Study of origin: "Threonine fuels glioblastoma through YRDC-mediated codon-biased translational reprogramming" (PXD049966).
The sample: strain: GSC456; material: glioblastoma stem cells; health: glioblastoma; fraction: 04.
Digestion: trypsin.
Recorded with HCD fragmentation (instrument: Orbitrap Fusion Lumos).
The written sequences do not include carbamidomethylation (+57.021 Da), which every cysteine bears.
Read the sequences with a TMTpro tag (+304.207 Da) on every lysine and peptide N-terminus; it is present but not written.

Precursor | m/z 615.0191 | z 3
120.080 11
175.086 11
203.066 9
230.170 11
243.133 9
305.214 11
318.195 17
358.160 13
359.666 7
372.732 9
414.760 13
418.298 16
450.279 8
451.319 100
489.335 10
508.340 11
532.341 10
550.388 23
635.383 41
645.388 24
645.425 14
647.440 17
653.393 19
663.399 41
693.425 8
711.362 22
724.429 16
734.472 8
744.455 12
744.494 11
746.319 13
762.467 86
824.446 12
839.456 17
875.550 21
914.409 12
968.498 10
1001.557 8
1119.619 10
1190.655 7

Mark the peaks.
LE internal 243.133, intact tag 305.214, LED internal 358.160, b1 418.298, y1 451.319, y2-H2O 635.383, b4-H2O 645.388, y2 653.393, b4 663.399, y3 724.429, a5 734.472, b5-H2O 744.455, b5 762.467, y4 839.456, b6 875.550, y5 968.498, b8 1119.619, b9 1190.655

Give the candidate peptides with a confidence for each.
LTGSVLEDAW(ox)K 0.90

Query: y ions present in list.
y1, y2, y3, y4 and y5.

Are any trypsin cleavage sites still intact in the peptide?
No missed cleavages.